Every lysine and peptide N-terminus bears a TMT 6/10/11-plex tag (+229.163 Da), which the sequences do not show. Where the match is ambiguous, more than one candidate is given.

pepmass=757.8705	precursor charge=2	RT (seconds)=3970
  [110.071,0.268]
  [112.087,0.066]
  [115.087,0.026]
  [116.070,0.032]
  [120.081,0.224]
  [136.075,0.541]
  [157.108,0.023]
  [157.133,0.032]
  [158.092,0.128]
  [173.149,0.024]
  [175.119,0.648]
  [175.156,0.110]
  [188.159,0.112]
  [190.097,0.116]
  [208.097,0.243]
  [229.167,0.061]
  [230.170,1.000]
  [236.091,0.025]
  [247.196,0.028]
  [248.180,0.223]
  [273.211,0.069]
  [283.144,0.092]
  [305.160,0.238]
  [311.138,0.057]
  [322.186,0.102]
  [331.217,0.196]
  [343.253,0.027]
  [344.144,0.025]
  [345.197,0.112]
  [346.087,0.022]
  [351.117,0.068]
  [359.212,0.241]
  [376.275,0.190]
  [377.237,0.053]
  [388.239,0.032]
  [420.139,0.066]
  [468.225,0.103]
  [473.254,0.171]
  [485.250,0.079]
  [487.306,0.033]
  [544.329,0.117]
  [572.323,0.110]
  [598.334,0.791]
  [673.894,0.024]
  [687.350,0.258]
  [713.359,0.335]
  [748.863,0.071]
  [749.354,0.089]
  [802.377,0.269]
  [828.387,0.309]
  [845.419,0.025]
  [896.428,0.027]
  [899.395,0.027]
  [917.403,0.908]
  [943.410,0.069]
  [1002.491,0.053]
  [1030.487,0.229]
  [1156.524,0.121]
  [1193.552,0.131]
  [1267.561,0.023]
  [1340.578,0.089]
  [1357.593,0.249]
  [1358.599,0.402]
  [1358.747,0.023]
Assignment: ENVDDDIYFR
Estimated probability: 99%
Elemental formula: C64[13C]4H100N15[15N]O23
Precursor mass error: +0.8 ppm
Cleavages seen: 9 of 9
Species: Plasmodium falciparum
Order not shown by the fragments: none
Interpreted peaks:
ion	m/z
imm(R-NH3)	112.09
imm(F)	120.08
imm(Y)	136.08
y(1)-H2O+	157.11
y(1)-NH3+	158.09
y(1)+	175.12
intact tag	230.17
internal YF-CO	283.14
y(2)-NH3+	305.16
internal YF	311.14
y(2)+	322.19
a(1)+	331.22
internal DDI	344.14
internal DDD	346.09
b(1)+	359.21
y(3)-NH3+	468.23
b(2)+	473.25
y(3)+	485.25
a(3)+	544.33
b(3)+	572.32
y(4)+	598.33
b(4)+	687.35
y(5)+	713.36
p-H2O++	748.86
p-NH3++	749.35
b(5)+	802.38
y(6)+	828.39
b(6)-H2O+	899.40
b(6)+	917.40
y(7)+	943.41
a(7)+	1002.49
b(7)+	1030.49
y(9)+	1156.52
b(8)+	1193.55

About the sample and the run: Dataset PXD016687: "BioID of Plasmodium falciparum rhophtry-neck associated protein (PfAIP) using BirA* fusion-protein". The specimen is from Plasmodium falciparum. The study characterises the rhoptry protein ARO and its interacting protein AIP in Plasmodium falciparum and their role in red blood cell invasion. Proximity biotinylation (DiQ-BioID) was used: parasites expressing PfAIP-2xFKBP-GFP and a mCherry-FRB-BirA* ligase were split into rapalog-treated and untreated cultures, biotinylated proteins were enriched and compared by TMT labelling. The digestion used trypsin.